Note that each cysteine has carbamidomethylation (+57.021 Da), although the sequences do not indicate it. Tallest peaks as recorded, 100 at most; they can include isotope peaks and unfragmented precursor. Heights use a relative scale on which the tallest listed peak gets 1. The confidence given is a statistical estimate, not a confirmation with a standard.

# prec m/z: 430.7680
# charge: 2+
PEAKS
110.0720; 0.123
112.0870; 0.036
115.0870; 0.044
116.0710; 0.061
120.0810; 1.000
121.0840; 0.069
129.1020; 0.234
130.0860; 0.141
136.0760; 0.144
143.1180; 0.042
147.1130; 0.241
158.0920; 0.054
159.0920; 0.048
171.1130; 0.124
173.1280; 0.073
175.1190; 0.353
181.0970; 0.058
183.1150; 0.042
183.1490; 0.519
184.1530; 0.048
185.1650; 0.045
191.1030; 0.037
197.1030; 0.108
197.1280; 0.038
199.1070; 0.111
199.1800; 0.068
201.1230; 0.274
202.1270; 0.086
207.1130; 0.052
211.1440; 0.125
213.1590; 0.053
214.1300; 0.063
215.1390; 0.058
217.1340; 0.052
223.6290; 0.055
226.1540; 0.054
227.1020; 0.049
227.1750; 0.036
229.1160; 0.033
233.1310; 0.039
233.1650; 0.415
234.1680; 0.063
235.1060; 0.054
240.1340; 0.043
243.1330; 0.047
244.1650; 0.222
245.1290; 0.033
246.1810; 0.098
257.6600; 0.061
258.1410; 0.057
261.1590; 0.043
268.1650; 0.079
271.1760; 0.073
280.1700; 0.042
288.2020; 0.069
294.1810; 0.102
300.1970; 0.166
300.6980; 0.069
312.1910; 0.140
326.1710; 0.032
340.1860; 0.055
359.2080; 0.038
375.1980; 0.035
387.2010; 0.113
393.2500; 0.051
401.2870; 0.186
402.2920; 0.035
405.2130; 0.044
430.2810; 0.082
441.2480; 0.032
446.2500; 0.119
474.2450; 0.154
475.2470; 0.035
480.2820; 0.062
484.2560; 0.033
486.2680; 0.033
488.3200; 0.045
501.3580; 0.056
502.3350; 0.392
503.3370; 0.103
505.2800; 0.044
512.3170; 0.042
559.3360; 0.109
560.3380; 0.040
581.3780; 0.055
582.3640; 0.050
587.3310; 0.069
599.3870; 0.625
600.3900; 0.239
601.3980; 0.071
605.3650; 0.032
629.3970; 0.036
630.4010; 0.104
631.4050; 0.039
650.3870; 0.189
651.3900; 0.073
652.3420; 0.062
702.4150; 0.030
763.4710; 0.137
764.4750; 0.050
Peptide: PLGLSFVK
Estimated probability: 0.95
Could also be: none
Molecular formula: C42H69N9O10
Mass error: +5.5 ppm
Bond coverage: 7 of 7
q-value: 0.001
Protein's organism: Neurospora crassa
Neutral mass: 859.521 Da
Order not shown by the fragments: none
Peak identities:
  120.08 immonium F
  121.08 immonium F iso1
  129.10 y1-H2O
  130.09 y1-NH3
  147.11 y1
  183.15 a2
  184.15 a2 iso1
  211.14 b2
  246.18 y2
  268.17 b3
  393.25 y3
  405.21 internal-GLSF
  480.28 y4
  650.39 y6
  651.39 y6 iso1
  763.47 y7
  764.48 y7 iso1

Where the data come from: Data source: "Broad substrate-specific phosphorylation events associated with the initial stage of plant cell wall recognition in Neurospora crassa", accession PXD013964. The sample was taken from Neurospora crassa. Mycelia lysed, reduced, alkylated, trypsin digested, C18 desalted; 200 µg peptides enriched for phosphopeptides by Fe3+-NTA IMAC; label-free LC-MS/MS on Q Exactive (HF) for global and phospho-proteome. Experimental condition: strain: FGSC 2489; genotype: wild type; medium: Vogel's salts, pre-grown on 2% sucrose; treatment: glucomannodextrins; dose: 2 mM; time: 2 minute. Cleaved with trypsin.